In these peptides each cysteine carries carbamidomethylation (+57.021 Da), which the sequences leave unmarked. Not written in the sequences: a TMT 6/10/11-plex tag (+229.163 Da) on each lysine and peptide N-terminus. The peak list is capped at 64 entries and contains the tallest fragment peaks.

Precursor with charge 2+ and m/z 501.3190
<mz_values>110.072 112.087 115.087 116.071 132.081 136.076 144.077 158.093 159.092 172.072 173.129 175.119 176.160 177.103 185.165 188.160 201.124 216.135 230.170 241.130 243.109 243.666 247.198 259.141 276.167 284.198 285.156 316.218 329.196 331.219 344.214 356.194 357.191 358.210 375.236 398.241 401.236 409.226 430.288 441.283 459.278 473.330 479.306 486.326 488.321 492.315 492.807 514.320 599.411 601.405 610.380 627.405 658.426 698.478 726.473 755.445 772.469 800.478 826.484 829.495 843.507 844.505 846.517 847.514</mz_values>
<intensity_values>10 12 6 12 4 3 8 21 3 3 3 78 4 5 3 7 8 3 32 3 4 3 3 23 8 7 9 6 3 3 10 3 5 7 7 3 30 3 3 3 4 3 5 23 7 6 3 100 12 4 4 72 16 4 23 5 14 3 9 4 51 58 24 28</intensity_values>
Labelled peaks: 175.12 (y1+) | 276.17 (y2+) | 375.24 (y3+) | 488.32 (y4+) | 601.41 (y5+) | 658.43 (y6+) | 344.21 (b1+) | 401.24 (b2+) | 514.32 (b3+) | 627.41 (b4+) | 726.47 (b5+) | 158.09 (y1-NH3+) | 259.14 (y2-NH3+) | 358.21 (y3-NH3+) | 610.38 (b4-NH3+) | 316.22 (a1+) | 486.33 (a3+) | 599.41 (a4+) | 698.48 (a5+) | 492.32 (p-H2O++) | 492.81 (p-NH3++) | 173.13 (VT-CO internal) | 201.12 (VT internal) | 284.20 (GLI internal) | 112.09 (imm. R-NH3) | 230.17 (tag ion)
Possible sequences:
#1 NGLIVTR - 99%
Chemical formula: C41[13C]4H81N12[15N]O12 | Matched intensity: 61% | Bond coverage: 6 of 6 | Source protein: LD27406p (Dmel\CG8531, Q7K0W1) | Observed mass: 1000.623 Da

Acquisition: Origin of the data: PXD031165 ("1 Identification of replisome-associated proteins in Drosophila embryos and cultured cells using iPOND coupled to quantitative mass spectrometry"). The sample was sourced from Drosophila melanogaster. The proteins had been digested by trypsin. The fragments were produced by HCD.